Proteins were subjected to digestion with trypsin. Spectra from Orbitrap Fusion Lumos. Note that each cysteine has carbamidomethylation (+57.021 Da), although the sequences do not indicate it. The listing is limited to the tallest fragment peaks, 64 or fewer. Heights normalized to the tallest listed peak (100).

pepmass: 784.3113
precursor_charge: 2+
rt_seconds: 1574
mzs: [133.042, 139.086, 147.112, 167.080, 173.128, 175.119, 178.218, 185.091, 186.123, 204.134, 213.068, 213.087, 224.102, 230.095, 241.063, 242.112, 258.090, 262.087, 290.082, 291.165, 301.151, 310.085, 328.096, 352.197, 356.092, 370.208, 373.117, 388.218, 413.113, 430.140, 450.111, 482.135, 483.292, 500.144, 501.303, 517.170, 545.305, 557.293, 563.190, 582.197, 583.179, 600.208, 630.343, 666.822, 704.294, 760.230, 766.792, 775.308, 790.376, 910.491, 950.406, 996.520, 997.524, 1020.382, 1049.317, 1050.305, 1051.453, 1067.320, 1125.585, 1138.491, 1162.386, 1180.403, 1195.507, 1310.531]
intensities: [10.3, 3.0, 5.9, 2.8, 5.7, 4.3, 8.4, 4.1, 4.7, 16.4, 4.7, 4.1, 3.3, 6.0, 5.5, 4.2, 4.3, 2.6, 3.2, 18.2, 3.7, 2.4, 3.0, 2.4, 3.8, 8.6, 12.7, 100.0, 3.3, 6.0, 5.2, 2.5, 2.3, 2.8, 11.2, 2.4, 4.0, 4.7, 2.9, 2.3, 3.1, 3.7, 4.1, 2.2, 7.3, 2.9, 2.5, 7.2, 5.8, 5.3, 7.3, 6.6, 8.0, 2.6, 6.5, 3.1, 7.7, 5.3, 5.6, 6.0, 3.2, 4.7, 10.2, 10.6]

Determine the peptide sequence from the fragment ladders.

The precursor ion at m/z 784.3113 carries charge 2+, so its neutral mass is 1566.608 Da.

y-ion ladder, read starting at the C-terminus, from H2O plus a proton (19.018):
y1 147.112: +128.094 = K
y2 204.134: +57.022 = G
y3 291.165: +87.031 = S
y4 388.218: +97.053 = P
y5 501.303: +113.085 = L/I
y6 630.343: +129.040 = E
y7 790.376: +160.033 = C(+57.02)
y8 950.406: +160.030 = C(+57.02)
y9 1051.453: +101.047 = T
y10 1138.491: +87.038 = S
y11 1195.507: +57.016 = G
y12 1310.531: +115.024 = D
Spacing between the final y ion and MH+: 257.08 = a gap, perhaps C(+57.02) + P, or E + Q

Take a proton (1.007) as the start and read the b series from the N-terminus:
b2 258.090: +257.083 = a gap, perhaps C(+57.02) + P, or E + Q
b3 373.117: +115.027 = D
b4 430.140: +57.023 = G
b5 517.170: +87.030 = S
b? 1067.320: +550.150 = a gap, not read here
b? 1180.403: +113.083 = L/I

Together the steps give [257.083]DGSTCCELPSGK, with each open stretch written as its mass. Read L as L or I.

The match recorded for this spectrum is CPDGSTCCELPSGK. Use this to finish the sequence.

257.083 Da is C(cam)P, whose residues add up to 257.083.
The peptide's calculated mass is 1566.611 Da.

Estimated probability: 0.99
Peaks accounted for: 133.042 (a1+) | 147.112 (y1+) | 167.080 (internal-PS-H2O) | 185.091 (internal-PS) | 186.123 (y2-H2O+) | 204.134 (y2+) | 213.087 (internal-PD) | 224.102 (internal-PSG-H2O) | 230.095 (a2+) | 242.112 (internal-PSG) | 258.090 (b2+) | 262.087 (internal-TC) | 290.082 (internal-CE) | 291.165 (y3+) | 370.208 (y4-H2O+) | 373.117 (b3+) | 388.218 (y4+) | 430.140 (b4+) | 450.111 (internal-CCE) | 483.292 (y5-H2O+) | 501.303 (y5+) | 517.170 (b5+) | 563.190 (internal-CCEL) | 600.208 (b6-H2O+) | 630.343 (y6+) | 704.294 (y13++) | 760.230 (b7-H2O+) | 775.308 (precursor-H2O++) | 790.376 (y7+) | 950.406 (y8+) | 1049.317 (b9-H2O+) | 1051.453 (y9+) | 1067.320 (b9+) | 1138.491 (y10+) | 1162.386 (b10-H2O+) | 1180.403 (b10+) | 1195.507 (y11+) | 1310.531 (y12+)